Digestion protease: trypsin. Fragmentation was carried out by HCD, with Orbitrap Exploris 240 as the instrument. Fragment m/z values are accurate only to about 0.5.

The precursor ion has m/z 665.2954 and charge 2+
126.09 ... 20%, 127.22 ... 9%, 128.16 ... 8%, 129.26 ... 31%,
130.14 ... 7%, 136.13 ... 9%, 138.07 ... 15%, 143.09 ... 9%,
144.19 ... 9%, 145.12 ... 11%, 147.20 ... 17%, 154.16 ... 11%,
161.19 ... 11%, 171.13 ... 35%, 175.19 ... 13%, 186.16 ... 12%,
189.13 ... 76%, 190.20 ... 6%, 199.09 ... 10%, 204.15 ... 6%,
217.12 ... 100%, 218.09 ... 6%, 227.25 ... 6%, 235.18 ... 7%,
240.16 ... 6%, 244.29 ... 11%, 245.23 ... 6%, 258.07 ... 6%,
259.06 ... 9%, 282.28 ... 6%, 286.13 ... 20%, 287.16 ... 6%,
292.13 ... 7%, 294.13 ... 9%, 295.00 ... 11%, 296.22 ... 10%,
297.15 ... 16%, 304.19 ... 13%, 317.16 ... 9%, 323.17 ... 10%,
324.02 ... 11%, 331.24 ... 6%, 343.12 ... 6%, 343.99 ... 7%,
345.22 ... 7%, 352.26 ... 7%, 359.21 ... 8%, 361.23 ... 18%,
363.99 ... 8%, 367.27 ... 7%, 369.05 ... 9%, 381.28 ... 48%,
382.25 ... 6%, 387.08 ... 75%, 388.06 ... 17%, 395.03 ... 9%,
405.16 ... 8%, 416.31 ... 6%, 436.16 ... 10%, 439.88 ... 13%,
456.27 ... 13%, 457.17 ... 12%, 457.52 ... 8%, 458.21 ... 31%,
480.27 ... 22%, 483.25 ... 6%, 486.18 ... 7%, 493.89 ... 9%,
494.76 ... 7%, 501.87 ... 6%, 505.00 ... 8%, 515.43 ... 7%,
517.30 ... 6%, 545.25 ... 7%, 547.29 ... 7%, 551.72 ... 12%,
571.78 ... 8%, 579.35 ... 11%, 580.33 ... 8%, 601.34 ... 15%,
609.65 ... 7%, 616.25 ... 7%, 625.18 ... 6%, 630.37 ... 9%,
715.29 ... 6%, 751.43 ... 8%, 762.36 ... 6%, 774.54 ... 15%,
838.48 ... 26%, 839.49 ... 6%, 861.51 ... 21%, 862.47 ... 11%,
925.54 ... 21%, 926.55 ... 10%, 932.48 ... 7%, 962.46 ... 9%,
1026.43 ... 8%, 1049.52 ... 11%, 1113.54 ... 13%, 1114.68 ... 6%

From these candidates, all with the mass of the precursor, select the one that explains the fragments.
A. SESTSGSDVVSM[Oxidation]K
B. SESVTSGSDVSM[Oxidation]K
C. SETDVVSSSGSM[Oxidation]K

Final answer: A, SESTSGSDVVSM[Oxidation]K.

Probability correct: 99%
Peak identities:
- y1-18, 129.26
- y1, 147.20
- a2, 189.13
- b2-18, 199.09
- b2, 217.12
- b3-18, 286.13
- y2, 294.13
- b3, 304.19
- y3, 381.28
- y3 isotope, 382.25
- b4-18, 387.08
- b4-18 isotope, 388.06
- b4, 405.16
- y4, 480.27
- y5, 579.35
- b8, 751.43
- y8, 838.48
- y8 isotope, 839.49
- y9, 925.54
- y9 isotope, 926.55
- y11, 1113.54
- y11 isotope, 1114.68